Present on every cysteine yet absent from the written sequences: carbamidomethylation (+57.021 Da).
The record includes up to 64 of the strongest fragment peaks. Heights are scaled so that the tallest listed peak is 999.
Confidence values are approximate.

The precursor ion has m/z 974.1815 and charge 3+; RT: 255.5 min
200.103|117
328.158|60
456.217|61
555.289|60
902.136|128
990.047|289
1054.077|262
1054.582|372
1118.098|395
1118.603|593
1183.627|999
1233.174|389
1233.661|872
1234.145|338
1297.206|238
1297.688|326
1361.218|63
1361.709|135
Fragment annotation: 990.05 -> y(17)++, 1054.08 -> y(18)++ +Q, 1118.10 -> y(19)++ +Q, 1183.63 -> y(20)++ +M, 1233.17 -> y(21)++ +V, 1361.22 -> y(23)++ +QQ, 200.10 -> b(2) +AQ, 328.16 -> b(3) +Q, 456.22 -> b(4) +Q, 555.29 -> b(5) +V, 1054.58 -> y(18)++ isotope, 1118.60 -> y(19)++ isotope, 1361.71 -> y(23)++ isotope
Possible peptides:
1. AQQQVMQQYQVLSQMLRPLGFSIAR (90%)
Formula: C128H210N38O36S2; Calculated monoisotopic mass: 2919.5211 Da; Precursor error: +0.5 ppm; Intensity explained: 67%; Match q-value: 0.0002; Source protein: Cell division protein FtsQ (ftsQ, Q88N73); Location: 181-205; Species: Pseudomonas putida; Residues the ladder does not order: A1-Q2, Y9-R25

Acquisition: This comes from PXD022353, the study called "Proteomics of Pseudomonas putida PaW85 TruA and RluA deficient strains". Organism of origin: Pseudomonas putida KT2440. The sample: strain: PaW85 (KT2440 isogenic); material: whole cells; genotype: truA deletion; medium: M9 glucose + casamino acids; time: mid-log phase. Proteins were digested with trypsin. The instrument in this experiment was LTQ Orbitrap XL.